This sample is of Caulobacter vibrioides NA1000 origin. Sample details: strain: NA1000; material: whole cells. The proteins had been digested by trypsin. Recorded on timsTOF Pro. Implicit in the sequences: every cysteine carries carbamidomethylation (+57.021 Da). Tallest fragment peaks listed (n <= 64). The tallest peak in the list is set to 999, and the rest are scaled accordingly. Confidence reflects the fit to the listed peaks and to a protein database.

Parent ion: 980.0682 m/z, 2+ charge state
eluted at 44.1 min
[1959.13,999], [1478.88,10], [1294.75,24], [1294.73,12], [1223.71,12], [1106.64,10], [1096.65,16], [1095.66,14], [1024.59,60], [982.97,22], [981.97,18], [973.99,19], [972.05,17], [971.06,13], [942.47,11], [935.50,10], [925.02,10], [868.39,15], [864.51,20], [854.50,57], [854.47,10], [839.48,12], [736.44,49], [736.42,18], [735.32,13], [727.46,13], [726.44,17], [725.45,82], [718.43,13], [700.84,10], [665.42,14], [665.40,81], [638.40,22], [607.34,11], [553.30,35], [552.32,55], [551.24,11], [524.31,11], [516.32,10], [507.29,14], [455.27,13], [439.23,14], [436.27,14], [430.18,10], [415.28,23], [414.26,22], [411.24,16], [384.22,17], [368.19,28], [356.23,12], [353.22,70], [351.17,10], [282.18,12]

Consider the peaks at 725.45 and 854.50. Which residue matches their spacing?
A gap of 129.05 fits glutamate (E), residue mass 129.04.

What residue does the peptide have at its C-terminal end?
That is lysine (K).

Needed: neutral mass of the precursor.
1958.122 Da, calculated as (m/z − 1.00728) × 2.

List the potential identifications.
LPAAQALAQAGLEPLTLGPK
P(correct): 0.99
Alternatives: none

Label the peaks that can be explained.
  282.18 b3
  353.22 b4
  368.19 internal PAAQ
  384.22 internal AQAL
  414.26 y4
  439.23 internal PAAQA
  552.32 b6
  665.40 b7
  718.43 b8-H2O
  725.45 y7
  736.44 b8
  839.48 y17²⁺
  854.50 y8
  864.51 b9
  971.06 precursor-H2O²⁺
  1024.59 y10
  1095.66 y11
  1223.71 y12
  1294.73 y13
  1478.88 y15
  1959.13 precursor

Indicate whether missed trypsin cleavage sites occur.
No.